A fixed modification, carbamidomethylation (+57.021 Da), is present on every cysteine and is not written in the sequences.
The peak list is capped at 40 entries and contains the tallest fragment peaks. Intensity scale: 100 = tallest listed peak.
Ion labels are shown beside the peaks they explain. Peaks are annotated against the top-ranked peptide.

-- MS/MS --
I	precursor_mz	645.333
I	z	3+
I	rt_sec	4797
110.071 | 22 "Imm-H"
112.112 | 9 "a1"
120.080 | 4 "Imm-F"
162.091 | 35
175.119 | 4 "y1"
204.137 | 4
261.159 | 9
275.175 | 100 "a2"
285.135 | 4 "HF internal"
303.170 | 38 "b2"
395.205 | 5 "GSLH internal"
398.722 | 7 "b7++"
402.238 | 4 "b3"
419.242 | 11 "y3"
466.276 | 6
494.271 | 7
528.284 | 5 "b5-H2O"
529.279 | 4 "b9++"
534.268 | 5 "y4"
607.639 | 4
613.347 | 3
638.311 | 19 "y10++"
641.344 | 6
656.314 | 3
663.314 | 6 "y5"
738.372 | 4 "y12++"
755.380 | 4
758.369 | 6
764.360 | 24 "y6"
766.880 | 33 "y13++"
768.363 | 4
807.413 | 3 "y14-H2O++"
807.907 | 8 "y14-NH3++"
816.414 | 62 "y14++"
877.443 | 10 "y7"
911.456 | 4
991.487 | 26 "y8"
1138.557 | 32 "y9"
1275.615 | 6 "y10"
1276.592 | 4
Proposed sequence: (+26.02)-LYVGSLHFNITEDMLR
Probability correct: 75%
Measured neutral mass: 1932.977 Da

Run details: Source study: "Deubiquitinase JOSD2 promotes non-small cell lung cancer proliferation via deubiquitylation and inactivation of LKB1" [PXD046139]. The sample was prepared from Homo sapiens. Sample conditions: material: cell lysate affinity pull-down. The protease used was trypsin. How were the spectra acquired? On Q Exactive Plus, using HCD.